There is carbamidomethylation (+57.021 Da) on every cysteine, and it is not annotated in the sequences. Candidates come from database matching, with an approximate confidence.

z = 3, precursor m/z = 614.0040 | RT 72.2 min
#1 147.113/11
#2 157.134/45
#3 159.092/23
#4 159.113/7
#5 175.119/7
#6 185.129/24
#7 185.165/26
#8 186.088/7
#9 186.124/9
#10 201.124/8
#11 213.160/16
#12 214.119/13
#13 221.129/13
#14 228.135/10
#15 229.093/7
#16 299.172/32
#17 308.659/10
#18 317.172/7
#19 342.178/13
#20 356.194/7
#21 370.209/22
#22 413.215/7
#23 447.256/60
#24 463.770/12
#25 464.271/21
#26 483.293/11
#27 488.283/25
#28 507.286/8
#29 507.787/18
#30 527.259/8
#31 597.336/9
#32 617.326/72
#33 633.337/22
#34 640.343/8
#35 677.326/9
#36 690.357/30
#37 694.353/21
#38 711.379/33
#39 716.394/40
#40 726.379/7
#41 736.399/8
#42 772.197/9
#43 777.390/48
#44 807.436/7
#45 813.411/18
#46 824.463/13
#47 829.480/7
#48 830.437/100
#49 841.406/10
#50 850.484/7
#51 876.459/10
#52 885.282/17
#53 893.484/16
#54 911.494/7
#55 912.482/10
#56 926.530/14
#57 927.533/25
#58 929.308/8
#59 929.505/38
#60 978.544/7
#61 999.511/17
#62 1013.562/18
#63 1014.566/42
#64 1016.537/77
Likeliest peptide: ALNALNNLSVNVENQVK
Estimated confidence: secure
Mods: none
Formula: C78H134N24O27
Measured neutral mass: 1838.990 Da
Residues whose order the peaks leave open: A1-L2, N14-V16
Matched peaks: 147.11 y(1) | 157.13 a(2) | 185.13 b(2) | 186.09 int NA | 186.12 int VN-CO | 201.12 int LS | 214.12 int VN | 228.14 int LN | 229.09 int NN | 299.17 b(3) | 342.18 int LNN | 370.21 b(4) | 413.22 int NALN | 483.29 b(5) | 488.28 y(4) | 597.34 b(6) | 617.33 y(5) | 694.35 b(7)-NH3 | 711.38 b(7) | 716.39 y(6) | 807.44 b(8)-NH3 | 813.41 y(7)-NH3 | 824.46 b(8) | 830.44 y(7) | 893.48 b(9)-H2O | 911.49 b(9) | 912.48 y(8)-NH3 | 929.51 y(8) | 999.51 y(9)-NH3 | 1016.54 y(9)

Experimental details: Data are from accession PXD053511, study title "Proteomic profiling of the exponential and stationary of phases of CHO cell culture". Sampled organism(s): Cricetulus griseus. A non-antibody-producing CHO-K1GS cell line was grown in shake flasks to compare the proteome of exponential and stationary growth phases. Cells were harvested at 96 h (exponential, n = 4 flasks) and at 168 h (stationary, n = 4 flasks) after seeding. Experimental condition: strain: CHO-K1GS (non-antibody producing); material: cell pellet; medium: CD FortiCHO with 4 mM L-glutamine; treatment: cycloheximide before harvest; dose: 100 µg/ml for 5 min; time: 96 h (exponential phase). Digestion enzyme: trypsin. Spectra were acquired by HCD fragmentation; the instrument was Orbitrap Eclipse.